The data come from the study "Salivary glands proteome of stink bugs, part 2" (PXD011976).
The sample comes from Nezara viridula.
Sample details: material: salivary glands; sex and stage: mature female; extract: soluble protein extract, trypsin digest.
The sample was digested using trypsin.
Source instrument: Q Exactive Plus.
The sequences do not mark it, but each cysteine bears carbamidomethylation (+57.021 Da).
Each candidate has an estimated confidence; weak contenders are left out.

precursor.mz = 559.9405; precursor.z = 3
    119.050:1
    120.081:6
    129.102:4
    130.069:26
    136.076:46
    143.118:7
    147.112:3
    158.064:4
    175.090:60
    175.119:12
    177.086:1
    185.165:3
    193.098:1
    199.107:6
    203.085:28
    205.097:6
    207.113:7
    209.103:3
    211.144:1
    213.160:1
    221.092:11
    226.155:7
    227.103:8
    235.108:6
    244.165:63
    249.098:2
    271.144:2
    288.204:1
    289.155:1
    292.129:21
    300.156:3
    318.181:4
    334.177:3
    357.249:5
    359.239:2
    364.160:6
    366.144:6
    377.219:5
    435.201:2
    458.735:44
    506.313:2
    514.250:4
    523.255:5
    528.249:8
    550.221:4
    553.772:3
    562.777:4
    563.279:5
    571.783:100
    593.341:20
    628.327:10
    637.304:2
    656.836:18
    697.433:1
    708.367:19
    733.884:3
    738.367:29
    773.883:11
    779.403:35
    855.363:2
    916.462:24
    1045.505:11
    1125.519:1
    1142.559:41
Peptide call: MAYGLPEHADSFALR
Match confidence: 99%
Also possible: nothing close
Calculated mass: 1676.7981 Da
Matched intensity: 78%
Backbone bonds with an ion: 14 of 14
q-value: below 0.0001
Organism: Nezara viridula
Residues the ladder does not order: none
Peak assignments: imm F 120.081; imm Y 136.076; a2 175.090; y1 175.119; YG-28 internal 193.098; PE-28 internal 199.107; b2 203.085; AY-28 internal 207.113; HA internal 209.103; LP internal 211.144; YG internal 221.092; PE internal 227.103; AY internal 235.108; y2 288.204; AYG internal 292.129; YGL internal 334.177; y3 359.239; PEH internal 364.160; PEHA internal 435.201; y8(2+) 458.735; y4 506.313; y9-18(2+) 514.250; y9(2+) 523.255; PEHAD internal 550.221; y10-18(2+) 562.777; y10-18(2+) iso1 563.279; y10(2+) 571.783; y5 593.341; y11(2+) 628.327; y12(2+) 656.836; y6 708.367; y13(2+) 738.367; y14(2+) 773.883; y7 779.403; y8 916.462; y9 1045.505; y10 1142.559